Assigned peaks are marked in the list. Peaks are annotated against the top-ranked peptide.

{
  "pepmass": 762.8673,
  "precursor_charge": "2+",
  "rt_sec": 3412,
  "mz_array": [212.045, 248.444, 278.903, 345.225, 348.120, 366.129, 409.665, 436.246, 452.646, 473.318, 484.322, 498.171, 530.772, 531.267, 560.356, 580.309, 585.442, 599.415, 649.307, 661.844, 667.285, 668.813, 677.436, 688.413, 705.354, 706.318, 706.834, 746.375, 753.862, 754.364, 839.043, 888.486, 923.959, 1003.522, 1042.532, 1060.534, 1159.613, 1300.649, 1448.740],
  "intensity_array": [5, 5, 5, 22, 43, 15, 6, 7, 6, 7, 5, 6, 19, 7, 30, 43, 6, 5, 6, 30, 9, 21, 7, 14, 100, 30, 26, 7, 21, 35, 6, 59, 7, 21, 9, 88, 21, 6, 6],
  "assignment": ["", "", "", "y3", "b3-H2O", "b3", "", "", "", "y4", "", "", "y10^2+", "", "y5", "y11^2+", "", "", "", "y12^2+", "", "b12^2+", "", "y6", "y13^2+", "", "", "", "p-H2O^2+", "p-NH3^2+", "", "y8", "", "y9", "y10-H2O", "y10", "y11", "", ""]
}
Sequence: DSYVGDEAQSKRGI
Assignment confidence: very strong, 99%
Modifications: none
Molecular formula: C63H101N19O25
Monoisotopic mass: 1523.7216 Da
Error: -1.0 ppm
Matched intensity: 78%
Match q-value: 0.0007
Neutral mass: 1523.720 Da
Order taken from the database: E7-A8, G13-I14

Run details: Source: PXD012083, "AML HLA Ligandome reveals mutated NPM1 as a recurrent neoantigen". Taxonomy: Homo sapiens. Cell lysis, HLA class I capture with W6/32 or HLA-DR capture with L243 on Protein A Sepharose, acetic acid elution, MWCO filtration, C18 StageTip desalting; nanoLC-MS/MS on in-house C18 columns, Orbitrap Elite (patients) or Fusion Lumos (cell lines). Experimental condition: material: peripheral blood mononuclear cells; clinical group: acute myeloid leukemia; extract: HLA-bound peptides (immunoprecipitation). Prep note: protease digestion skipped. Tandem mass spectra were obtained by CID.